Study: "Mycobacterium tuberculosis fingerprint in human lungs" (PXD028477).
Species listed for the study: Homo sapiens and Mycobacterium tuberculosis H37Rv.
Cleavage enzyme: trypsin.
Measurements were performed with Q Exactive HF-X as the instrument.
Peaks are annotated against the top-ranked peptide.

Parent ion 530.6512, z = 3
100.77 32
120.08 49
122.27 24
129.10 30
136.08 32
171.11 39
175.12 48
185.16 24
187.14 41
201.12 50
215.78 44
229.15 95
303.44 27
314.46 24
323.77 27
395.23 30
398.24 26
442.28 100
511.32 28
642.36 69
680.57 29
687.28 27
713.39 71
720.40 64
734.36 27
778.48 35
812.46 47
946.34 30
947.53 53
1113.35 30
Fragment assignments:
m/z 175.12: y1
m/z 442.28: y4
m/z 642.36: y6
m/z 713.39: y7
m/z 812.46: y8
m/z 398.24: b4
m/z 511.32: b5
m/z 778.48: b8
m/z 185.16: a2
Assignment: IVNAIPAVVAAEPGIR
Assignment confidence: very likely
Modified residues: none; Calculated mass: 1588.9301 Da; Mass error: +1.1 ppm; Bond coverage: 7 of 15; Protein's organism: Mycobacterium tuberculosis